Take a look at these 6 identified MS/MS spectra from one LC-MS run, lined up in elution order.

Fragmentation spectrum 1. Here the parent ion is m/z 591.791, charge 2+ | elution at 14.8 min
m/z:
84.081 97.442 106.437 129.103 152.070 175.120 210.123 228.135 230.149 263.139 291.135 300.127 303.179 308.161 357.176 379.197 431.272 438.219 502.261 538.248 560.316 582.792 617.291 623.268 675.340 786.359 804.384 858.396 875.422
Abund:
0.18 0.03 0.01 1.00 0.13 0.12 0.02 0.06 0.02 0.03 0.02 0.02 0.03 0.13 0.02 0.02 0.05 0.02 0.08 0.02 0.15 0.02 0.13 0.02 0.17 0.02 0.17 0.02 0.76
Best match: KYSEQGDSLR [0.90]
Measured neutral mass: 1181.567 Da
Interpreted peaks: y1 at 175.120, y6 at 675.340, y7 at 804.384, b3 at 379.197, y7-H2O at 786.359, precursor-H2O++ at 582.792, immonium K-NH3 at 84.081

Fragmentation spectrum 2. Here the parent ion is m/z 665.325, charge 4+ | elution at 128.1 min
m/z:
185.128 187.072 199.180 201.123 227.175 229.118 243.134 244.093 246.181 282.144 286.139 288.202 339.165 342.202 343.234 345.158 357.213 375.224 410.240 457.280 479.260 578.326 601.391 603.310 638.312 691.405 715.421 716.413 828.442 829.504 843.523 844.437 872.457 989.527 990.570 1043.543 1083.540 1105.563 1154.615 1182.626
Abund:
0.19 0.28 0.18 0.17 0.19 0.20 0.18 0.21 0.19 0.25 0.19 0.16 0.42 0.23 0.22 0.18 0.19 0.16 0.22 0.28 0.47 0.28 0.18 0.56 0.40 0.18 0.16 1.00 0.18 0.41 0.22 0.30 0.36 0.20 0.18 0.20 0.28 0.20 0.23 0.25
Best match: EGLGVNEVHYVDNQDC[Carbamidomethyl]IDLIEVK [0.90]
Measured neutral mass: 2657.271 Da
Interpreted peaks: y2 at 246.181, y3 at 375.224, y5 at 601.391, y6 at 716.413, y7 at 829.504, y8 at 989.527, b2 at 187.072, y3-H2O at 357.213, b3-H2O at 282.144, b4-H2O at 339.165, internal IDL at 342.202

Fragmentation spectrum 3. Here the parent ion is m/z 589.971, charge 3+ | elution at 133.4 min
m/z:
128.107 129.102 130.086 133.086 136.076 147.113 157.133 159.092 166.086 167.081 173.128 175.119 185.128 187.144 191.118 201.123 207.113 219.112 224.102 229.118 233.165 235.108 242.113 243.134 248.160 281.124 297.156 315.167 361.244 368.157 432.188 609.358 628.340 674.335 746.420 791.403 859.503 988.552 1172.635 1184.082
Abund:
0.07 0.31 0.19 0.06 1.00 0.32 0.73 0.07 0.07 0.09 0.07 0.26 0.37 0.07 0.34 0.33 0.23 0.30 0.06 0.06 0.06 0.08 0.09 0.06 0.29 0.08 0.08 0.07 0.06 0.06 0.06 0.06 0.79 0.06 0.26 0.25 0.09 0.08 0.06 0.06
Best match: ALFAETM[Oxidation]ELHTFLTK [0.99]
Measured neutral mass: 1766.891 Da
Interpreted peaks: y1 at 147.113, y2 at 248.160, y3 at 361.244, y5 at 609.358, y6 at 746.420, y7 at 859.503, y8 at 988.552, b2 at 185.128, y1-H2O at 129.102, y1-NH3 at 130.086, y10-CH4SO at 1172.635, y11-H2O++ at 674.335, a2 at 157.133

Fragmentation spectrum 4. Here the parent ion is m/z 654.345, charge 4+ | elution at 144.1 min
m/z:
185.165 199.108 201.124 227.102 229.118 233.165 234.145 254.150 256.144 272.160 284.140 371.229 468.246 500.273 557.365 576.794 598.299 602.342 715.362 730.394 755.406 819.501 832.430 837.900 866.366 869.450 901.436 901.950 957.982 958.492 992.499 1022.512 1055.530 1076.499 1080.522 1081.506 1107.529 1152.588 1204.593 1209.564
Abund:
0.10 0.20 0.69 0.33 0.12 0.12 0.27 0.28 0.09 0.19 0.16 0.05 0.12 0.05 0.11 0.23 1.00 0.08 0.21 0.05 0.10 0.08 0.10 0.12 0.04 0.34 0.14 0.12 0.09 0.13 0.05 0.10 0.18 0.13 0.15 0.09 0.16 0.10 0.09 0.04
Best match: SLASLVEIKEDGVGFSIRDPYYR [0.90]
Measured neutral mass: 2613.351 Da
Interpreted peaks: y4 at 598.299, y12++ at 715.362, y15++ at 901.436, y16++ at 957.982, y17++ at 1022.512, b2 at 201.124, b3 at 272.160, b3-H2O at 254.150, internal EIK at 371.229, internal EIKE at 500.273, y16++ iso1 at 958.492

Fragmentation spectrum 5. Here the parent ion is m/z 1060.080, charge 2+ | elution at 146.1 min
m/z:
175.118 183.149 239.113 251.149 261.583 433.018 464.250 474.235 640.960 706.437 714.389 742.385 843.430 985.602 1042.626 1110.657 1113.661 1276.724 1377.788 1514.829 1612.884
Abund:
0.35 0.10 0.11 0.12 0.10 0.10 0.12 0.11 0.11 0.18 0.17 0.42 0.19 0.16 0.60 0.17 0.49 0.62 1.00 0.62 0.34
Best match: YGASLLHTYAGPSLLVLSTR [0.90]
Measured neutral mass: 2118.145 Da
Interpreted peaks: y1 at 175.118, y9 at 985.602, y10 at 1042.626, y11 at 1113.661, y12 at 1276.724, y14 at 1514.829, b7 at 742.385, b8 at 843.430, b5-H2O at 474.235, a7 at 714.389, internal HT at 239.113, internal LH at 251.149

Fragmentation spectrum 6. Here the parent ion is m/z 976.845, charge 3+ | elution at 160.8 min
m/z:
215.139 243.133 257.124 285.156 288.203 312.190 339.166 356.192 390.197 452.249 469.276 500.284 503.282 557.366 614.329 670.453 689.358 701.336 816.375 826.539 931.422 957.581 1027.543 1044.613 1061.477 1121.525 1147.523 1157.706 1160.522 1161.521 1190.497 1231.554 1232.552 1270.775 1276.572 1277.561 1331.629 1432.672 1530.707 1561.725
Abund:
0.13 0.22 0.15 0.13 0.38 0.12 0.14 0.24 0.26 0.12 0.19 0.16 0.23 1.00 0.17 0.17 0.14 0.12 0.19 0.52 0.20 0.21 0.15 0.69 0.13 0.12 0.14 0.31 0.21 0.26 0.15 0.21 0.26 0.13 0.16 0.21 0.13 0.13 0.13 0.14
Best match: ALGNIC[Carbamidomethyl]YDSHSLQAQLISMGVIPTLVK [0.90]
Measured neutral mass: 2927.513 Da
Interpreted peaks: y5 at 557.366, y6 at 670.453, y8 at 826.539, y9 at 957.581, y10 at 1044.613, y11 at 1157.706, y12 at 1270.775, b4 at 356.192, b5 at 469.276, b12 at 1331.629, b14 at 1530.707, b4-NH3 at 339.166, b5-NH3 at 452.249, b21-NH3++ at 1121.525, internal TL at 215.139, internal LGN at 285.156, internal IPT at 312.190

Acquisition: The biological material was derived from Mus musculus. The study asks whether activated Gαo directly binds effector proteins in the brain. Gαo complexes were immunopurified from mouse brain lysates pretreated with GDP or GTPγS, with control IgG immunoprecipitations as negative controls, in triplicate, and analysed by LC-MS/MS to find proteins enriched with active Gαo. The sample: material: whole brain lysate immunoprecipitate; treatment: anti-Gαo IP, GDP; dose: 100 µM nucleotide; extract: gel plug in-gel tryptic digest. Peptides were generated by digestion with trypsin. MS/MS acquired on Q Exactive Plus.